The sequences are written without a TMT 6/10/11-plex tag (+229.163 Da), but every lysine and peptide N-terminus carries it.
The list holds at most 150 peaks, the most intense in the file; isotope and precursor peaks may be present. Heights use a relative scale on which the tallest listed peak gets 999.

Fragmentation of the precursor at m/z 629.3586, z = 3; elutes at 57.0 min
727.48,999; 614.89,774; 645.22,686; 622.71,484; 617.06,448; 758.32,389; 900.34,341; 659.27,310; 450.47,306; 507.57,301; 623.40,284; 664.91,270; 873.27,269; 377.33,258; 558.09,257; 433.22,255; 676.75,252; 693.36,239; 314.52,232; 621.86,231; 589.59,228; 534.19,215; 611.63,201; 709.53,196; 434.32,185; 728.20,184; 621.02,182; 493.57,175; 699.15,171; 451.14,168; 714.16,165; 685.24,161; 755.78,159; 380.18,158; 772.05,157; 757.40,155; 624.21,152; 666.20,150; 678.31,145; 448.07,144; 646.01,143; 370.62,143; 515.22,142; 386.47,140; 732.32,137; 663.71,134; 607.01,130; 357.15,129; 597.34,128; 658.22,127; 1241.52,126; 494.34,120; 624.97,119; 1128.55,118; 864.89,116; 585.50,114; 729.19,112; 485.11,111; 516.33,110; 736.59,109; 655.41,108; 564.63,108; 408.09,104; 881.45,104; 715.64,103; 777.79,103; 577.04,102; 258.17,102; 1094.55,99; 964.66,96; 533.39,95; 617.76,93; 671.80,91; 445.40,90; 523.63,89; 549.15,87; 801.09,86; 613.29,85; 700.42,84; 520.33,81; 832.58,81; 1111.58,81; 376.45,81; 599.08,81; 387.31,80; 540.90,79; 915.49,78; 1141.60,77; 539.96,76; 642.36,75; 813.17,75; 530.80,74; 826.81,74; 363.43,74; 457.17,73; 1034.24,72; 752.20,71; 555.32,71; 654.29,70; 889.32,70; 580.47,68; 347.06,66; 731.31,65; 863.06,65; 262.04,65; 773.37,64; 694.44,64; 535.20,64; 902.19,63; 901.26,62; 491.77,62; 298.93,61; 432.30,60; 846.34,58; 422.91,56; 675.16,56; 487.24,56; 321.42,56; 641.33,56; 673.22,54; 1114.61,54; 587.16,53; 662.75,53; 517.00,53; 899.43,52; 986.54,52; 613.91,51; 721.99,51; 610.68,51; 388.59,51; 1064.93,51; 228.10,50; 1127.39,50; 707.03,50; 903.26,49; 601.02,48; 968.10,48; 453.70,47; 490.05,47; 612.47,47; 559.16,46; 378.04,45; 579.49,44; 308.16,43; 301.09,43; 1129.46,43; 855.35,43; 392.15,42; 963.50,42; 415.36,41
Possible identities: {"VNDTIQIDLE(-h2o)TGK": "80%", "VNDTIQIDLET(-h2o)GK": "10%"}
These differ only in where the modification sits.
Source protein: Small ribosomal subunit protein eS4, X isoform (RPS4X, P62701)
Peak identities for the leading candidate: [(727.48, "b11++"), (645.22, "y4"), (758.32, "y5"), (900.34, "b6"), (659.27, "b4"), (450.47, "b6++"), (507.57, "b7++"), (623.40, "parent-H2O+++"), (664.91, "y10++"), (873.27, "y6"), (558.09, "b3 or y8++"), (433.22, "y2"), (676.75, "b10++"), (534.19, "y3"), (493.57, "y7++"), (755.78, "b12++"), (1241.52, "b9"), (1128.55, "b8"), (564.63, "b8++"), (535.20, "y3 iso1"), (901.26, "b6 iso1"), (1114.61, "y8"), (986.54, "y7"), (301.09, "a1"), (1129.46, "b8 iso1")]

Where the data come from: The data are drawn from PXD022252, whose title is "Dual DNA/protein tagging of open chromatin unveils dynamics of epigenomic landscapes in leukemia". The sample comes from Homo sapiens. The study introduces iDAPT, a combined transposase/peroxidase method that tags DNA and proteins at accessible chromatin, and uses iDAPT-MS to identify proteins bound to open chromatin. It was applied to human leukemia cell lines, including granulocytic differentiation of acute promyelocytic leukemia cells. Conditions are multiplexed by TMT labelling within each run. Recorded for this sample: material: nuclear lysate; extract: streptavidin enrichment of biotin-tagged chromatin proteins. Proteins were subjected to digestion with trypsin. MS/MS on LTQ Orbitrap, fragmentation by CID. Fragment tolerance: 0.5 m/z.